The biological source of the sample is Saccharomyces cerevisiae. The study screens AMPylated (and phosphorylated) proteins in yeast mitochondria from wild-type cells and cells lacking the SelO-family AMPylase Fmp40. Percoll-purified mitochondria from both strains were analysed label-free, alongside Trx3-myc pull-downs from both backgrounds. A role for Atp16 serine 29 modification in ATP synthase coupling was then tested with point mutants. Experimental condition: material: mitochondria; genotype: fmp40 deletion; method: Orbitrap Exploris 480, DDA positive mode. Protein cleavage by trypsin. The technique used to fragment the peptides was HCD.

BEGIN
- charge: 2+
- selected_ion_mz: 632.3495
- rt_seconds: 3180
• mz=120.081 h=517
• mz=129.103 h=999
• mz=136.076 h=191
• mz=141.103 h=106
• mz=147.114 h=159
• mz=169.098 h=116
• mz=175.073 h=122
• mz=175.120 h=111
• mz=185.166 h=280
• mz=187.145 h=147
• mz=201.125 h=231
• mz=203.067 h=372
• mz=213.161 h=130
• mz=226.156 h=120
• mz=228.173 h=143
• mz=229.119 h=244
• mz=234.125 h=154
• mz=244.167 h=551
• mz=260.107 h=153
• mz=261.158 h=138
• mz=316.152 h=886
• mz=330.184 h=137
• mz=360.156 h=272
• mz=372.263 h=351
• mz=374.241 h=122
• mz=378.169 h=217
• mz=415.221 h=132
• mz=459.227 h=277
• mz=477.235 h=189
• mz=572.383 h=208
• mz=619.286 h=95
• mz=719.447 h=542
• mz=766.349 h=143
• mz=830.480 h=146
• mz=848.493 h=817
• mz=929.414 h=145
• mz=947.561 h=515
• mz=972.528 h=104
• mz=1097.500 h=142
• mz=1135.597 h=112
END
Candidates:
  KYNGIWDVIR, probability 0.90
Theoretical neutral mass: 1262.6772 Da
Bonds covered: 3 of 9
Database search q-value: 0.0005
Source protein: Mitochondrial fusion and transport protein UGO1 (UGO1, Q03327)
Residues: 451-460
Taxon: Saccharomyces cerevisiae
Labelled peaks:
- imm. Y, 136.076
- y9, 1135.597
- y1, 175.120
- y8, 972.528